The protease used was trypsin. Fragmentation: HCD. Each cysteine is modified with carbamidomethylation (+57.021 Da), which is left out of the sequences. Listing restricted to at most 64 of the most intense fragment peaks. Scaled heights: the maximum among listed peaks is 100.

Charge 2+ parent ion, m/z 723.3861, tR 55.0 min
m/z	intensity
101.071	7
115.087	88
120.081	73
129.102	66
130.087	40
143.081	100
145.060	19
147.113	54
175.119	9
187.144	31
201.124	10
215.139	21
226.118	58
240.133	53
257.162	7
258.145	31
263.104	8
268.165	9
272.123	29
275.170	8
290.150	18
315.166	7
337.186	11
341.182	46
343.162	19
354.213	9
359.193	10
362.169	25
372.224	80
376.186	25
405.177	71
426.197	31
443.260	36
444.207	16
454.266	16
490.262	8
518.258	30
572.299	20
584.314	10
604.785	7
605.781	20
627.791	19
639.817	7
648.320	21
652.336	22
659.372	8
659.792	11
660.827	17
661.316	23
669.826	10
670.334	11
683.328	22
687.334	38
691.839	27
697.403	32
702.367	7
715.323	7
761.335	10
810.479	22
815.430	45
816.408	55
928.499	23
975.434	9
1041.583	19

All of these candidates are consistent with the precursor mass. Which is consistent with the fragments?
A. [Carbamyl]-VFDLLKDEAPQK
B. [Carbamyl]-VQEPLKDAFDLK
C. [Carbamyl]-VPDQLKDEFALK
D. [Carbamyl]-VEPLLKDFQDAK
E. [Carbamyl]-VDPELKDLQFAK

The answer is A. Looking at matched b and y ions, we get 14 for A, 3 for B, 4 for C, 5 for D and 3 for E.

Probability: 99%
Fragment assignments: 101.071 immonium Q | 115.087 a1 | 120.081 immonium F | 129.102 y1-H2O | 130.087 y1-NH3 | 143.081 b1 | 147.113 y1 | 226.118 int PQ | 257.162 y2-H2O | 258.145 y2-NH3 | 263.104 int FD | 275.170 y2 | 290.150 b2 | 354.213 y3-H2O | 372.224 y3 | 376.186 int FDL | 405.177 b3 | 426.197 int EAPQ | 443.260 y4 | 444.207 int KDEA | 490.262 a4 | 518.258 b4 | 572.299 y5 | 652.336 y11++ | 687.334 y6 | 815.430 y7 | 928.499 y8 | 1041.583 y9